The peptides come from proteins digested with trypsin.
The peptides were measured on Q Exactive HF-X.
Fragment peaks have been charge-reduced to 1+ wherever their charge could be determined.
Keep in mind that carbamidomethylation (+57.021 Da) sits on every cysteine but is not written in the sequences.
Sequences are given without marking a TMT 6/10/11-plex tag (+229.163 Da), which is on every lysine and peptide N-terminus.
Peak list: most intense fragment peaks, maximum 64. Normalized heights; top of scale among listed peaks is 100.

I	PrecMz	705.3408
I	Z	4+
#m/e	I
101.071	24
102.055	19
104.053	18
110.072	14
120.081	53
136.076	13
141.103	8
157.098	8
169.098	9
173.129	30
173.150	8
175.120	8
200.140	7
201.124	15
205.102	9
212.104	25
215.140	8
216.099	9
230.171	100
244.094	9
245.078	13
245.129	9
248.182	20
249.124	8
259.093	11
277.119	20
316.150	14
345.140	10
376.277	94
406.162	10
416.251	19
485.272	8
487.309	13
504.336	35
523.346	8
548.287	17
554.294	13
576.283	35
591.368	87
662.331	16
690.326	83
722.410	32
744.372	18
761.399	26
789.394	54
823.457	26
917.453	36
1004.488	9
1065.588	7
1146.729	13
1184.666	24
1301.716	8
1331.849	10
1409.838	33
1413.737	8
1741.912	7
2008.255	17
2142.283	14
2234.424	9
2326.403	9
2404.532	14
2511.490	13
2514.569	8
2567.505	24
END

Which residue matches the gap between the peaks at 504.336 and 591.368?
They sit 87.032 apart, and that matches serine (S) (residue mass 87.032).

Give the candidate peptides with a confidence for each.
WCNVQSTQDEFEELTMSQK
Reliability: 99%

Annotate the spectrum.
- 230.171: tag ion
- 376.277: y1
- 591.368: y3
- 690.326: b3
- 789.394: b4
- 120.081: imm F
- 917.453: b5
- 576.283: b2
- 504.336: y2
- 722.410: y4
- 761.399: a4
- 823.457: y5
- 101.071: imm Q
- 277.119: int EF
- 416.251: b1
- 102.055: imm E
- 104.053: imm M
- 548.287: a2
- 662.331: a3
- 245.078: int DE
- 487.309: y2-NH3
- 259.093: int EE
- 345.140: int TQD
- 406.162: int EFE
- 216.099: int QS
- 1004.488: b6
- 244.094: int QD
- 215.140: int LT
- 249.124: int EF-CO
- 1065.588: y7

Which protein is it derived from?
Deoxycytidine kinase (DCK, P27707), residues 58 to 76.

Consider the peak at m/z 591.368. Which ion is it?
The peak at m/z 591.368 comes from y3, that is, the last 3 residues (SQK), charge 1+.